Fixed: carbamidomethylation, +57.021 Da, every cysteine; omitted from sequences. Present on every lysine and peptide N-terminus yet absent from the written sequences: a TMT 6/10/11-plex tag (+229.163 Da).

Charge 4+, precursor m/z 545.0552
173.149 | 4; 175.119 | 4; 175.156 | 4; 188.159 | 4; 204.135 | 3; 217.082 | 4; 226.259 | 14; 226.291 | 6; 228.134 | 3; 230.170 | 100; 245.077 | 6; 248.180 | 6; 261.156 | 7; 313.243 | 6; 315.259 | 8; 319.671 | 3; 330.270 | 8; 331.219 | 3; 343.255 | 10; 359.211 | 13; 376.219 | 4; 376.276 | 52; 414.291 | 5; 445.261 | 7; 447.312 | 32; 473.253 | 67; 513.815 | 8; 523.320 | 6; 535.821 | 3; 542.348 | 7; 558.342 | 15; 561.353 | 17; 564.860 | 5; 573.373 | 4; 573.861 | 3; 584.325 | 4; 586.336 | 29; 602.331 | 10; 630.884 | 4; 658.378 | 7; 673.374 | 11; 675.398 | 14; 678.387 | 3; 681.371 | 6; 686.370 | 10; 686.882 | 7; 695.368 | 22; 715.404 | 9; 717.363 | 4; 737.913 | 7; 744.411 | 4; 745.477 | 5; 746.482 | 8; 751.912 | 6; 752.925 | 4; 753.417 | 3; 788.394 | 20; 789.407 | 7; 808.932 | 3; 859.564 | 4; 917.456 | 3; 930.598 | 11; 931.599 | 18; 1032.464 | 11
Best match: ENLSDEDKLNNAK
Est. probability: 0.99
Monoisotopic mass: 2176.1944 Da
Share of listed intensity explained: 70%
Bond coverage: 12 of 12
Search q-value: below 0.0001
Species: Homo sapiens
Order taken from the database: none
Interpreted peaks:
173.149 | 4 ?; 175.119 | 4 ?; 175.156 | 4 ?; 188.159 | 4 ?; 204.135 | 3 ?; 217.082 | 4 internal-DE-CO; 226.259 | 14 ?; 226.291 | 6 ?; 228.134 | 3 internal-NL; 230.170 | 100 intact tag; 245.077 | 6 internal-DE; 248.180 | 6 ?; 261.156 | 7 ?; 313.243 | 6 ?; 315.259 | 8 ?; 319.671 | 3 ?; 330.270 | 8 ?; 331.219 | 3 a1; 343.255 | 10 ?; 359.211 | 13 b1; 376.219 | 4 ?; 376.276 | 52 y1; 414.291 | 5 ?; 445.261 | 7 a2; 447.312 | 32 y2; 473.253 | 67 b2; 513.815 | 8 ?; 523.320 | 6 ?; 535.821 | 3 ?; 542.348 | 7 ?; 558.342 | 15 a3; 561.353 | 17 y3; 564.860 | 5 y6-NH3^2; 573.373 | 4 y6^2; 573.861 | 3 ?; 584.325 | 4 internal-EDK-H2O; 586.336 | 29 b3; 602.331 | 10 internal-EDK; 630.884 | 4 y7^2; 658.378 | 7 y4-NH3; 673.374 | 11 b4; 675.398 | 14 y4; 678.387 | 3 ?; 681.371 | 6 ?; 686.370 | 10 b8-H2O^2; 686.882 | 7 ?; 695.368 | 22 b8^2; 715.404 | 9 ?; 717.363 | 4 internal-DEDK; 737.913 | 7 ?; 744.411 | 4 y9-NH3^2; 745.477 | 5 ?; 746.482 | 8 ?; 751.912 | 6 b9^2; 752.925 | 4 y9^2; 753.417 | 3 ?; 788.394 | 20 b5; 789.407 | 7 ?; 808.932 | 3 b10^2; 859.564 | 4 ?; 917.456 | 3 b6; 930.598 | 11 ?; 931.599 | 18 ?; 1032.464 | 11 b7

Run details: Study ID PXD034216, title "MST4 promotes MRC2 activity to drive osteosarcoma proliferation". This one is from Homo sapiens. Conditions of this sample: strain: SaOS-2; material: osteosarcoma cells; tmt mix: MST4 overexpression and empty vector control, three replicates each. Digestion enzyme: trypsin. The peptide ions were fragmented by HCD; the mass spectrometer was Orbitrap Fusion.